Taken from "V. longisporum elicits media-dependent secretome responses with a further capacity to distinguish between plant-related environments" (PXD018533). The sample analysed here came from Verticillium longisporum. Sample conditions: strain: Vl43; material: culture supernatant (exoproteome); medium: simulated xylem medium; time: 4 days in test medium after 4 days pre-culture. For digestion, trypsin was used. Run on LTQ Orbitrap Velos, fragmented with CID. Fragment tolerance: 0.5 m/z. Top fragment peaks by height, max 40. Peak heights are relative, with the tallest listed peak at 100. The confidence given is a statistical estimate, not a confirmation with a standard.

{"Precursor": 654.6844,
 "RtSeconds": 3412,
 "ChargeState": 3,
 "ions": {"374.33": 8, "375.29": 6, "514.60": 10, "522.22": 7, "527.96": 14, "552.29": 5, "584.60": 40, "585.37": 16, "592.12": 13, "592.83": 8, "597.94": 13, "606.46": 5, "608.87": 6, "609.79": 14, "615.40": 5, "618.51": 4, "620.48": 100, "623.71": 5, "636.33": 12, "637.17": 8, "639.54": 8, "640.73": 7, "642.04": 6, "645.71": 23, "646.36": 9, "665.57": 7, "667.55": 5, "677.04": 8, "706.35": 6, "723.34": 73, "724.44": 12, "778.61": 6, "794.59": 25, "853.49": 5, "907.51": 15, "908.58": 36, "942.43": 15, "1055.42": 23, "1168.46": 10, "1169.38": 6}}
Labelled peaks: 723.34: y7; 794.59: y8; 907.51: y9; 942.43: b8; 1055.42: b9; 1168.46: b10; 584.60: b10 2+; 620.48: b11 2+; 908.58: b17 2+; 706.35: y7-NH3; 724.44: y7 M+1; 1169.38: b10 M+1
Sequence: ITGEIW[Dioxidation]PLILAGGNSNFK
Confidence: 40%
Other possibilities: none close
Precursor neutral mass: 1961.031 Da